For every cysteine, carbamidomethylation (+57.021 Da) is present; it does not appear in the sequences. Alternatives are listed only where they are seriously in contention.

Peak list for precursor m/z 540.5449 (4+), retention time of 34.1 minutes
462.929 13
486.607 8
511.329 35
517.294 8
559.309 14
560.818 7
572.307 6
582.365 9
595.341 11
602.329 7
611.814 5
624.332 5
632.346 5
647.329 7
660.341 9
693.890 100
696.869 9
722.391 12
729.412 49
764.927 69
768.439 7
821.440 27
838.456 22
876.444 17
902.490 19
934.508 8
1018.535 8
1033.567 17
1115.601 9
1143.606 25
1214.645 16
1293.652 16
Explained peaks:
mz,ion
462.929,y12^3
486.607,y13^3
511.329,y5
559.309,y15^3
582.365,y6
693.890,y12^2
729.412,y13^2
764.927,y14^2
768.439,y7
838.456,y15^2
902.490,y17^2
Rank 1: NQIGAFAAPDRIHWAPGLPK
Confidence: 90%
Monoisotopic mass: 2158.1436 Da | Error: +3.2 ppm | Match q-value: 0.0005 | Observed mass: 2158.150 Da

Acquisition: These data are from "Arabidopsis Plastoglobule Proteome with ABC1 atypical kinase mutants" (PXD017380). Species sampled: Arabidopsis thaliana. Conditions of this sample: strain: Col-0; time: 2.5 weeks growth; medium: soil, 16 hour photoperiod. The proteins had been digested by trypsin. The instrument used was Q Exactive.